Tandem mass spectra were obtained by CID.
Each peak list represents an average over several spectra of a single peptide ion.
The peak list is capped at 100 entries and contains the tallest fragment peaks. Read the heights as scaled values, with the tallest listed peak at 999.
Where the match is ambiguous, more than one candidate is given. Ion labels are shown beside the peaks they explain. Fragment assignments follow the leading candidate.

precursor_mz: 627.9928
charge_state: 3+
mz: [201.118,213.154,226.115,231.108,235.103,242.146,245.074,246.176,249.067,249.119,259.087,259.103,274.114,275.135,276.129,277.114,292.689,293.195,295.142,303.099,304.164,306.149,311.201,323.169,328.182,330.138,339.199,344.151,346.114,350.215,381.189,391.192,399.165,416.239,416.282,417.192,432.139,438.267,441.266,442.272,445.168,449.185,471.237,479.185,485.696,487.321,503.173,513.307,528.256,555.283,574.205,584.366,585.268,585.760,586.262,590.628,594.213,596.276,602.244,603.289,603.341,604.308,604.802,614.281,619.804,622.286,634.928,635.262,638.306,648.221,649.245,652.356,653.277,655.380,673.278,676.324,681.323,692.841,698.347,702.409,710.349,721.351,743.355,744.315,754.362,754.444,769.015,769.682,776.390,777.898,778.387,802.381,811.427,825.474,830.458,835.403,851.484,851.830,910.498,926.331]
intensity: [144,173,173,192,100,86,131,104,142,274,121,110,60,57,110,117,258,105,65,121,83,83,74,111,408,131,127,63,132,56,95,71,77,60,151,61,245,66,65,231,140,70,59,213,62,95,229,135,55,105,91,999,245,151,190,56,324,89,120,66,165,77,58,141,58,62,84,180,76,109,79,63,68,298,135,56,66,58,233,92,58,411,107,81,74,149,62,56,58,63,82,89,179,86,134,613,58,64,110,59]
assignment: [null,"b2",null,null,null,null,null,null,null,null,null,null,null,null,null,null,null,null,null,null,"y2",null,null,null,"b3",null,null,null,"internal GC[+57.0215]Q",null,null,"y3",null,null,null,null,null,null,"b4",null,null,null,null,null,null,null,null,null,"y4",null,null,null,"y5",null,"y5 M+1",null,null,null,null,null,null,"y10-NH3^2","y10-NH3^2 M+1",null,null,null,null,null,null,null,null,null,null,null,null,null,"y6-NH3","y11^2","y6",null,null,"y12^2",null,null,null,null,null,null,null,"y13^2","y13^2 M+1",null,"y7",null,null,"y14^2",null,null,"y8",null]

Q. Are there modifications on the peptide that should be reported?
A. Yes, list carbamidomethylation on C6.

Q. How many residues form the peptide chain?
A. The peptide is 16 residues long.

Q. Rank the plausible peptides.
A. {"LVDIGC[+57.0215]QWVILGHSER": "almost certain"}

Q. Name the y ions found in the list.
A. y2, y3, y4, y5, y6, y7, y8, y11, y12, y13 and y14.